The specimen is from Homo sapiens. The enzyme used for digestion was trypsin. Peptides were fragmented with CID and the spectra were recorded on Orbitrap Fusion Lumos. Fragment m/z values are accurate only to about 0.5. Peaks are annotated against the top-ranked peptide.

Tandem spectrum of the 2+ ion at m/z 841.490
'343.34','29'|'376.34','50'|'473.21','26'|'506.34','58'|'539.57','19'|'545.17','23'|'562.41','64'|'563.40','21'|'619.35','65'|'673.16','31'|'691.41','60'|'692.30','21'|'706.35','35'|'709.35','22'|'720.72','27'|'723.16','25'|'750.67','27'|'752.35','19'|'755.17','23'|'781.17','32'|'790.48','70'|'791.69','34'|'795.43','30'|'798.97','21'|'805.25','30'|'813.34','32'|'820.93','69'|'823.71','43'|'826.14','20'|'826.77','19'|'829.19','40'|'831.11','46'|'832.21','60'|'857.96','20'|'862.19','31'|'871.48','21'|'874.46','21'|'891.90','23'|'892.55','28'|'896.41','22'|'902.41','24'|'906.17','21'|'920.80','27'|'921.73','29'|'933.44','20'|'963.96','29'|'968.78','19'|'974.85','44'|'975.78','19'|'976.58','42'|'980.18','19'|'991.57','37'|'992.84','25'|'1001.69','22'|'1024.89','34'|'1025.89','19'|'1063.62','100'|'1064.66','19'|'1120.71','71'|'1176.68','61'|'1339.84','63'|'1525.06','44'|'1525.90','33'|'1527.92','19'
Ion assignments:
y6: 1063.62
b7: 1120.71
y4: 790.48
b3: 619.35
y2: 562.41
y8: 1339.84
y7: 1176.68
parent-H2O²⁺: 832.21
y3: 691.41
b2: 506.34
y1: 376.34
y5: 976.58
b6: 991.57
b4: 706.35
b1: 343.34
b5: 892.55
b5-H2O: 874.46
y3 isotope: 692.30
y2 isotope: 563.40
y6 isotope: 1064.66
Proposed sequence: [+229.1629]-LYLSWVEWK[+229.1629]
Reliability: 0.99
Modifications: a TMT 6/10/11-plex tag on the N-terminus and a TMT 6/10/11-plex tag on K9; Source protein: Perilipin-2 (PLIN2, Q99541); Location: 281-289; Protein's organism: Homo sapiens; Neutral mass: 1680.965 Da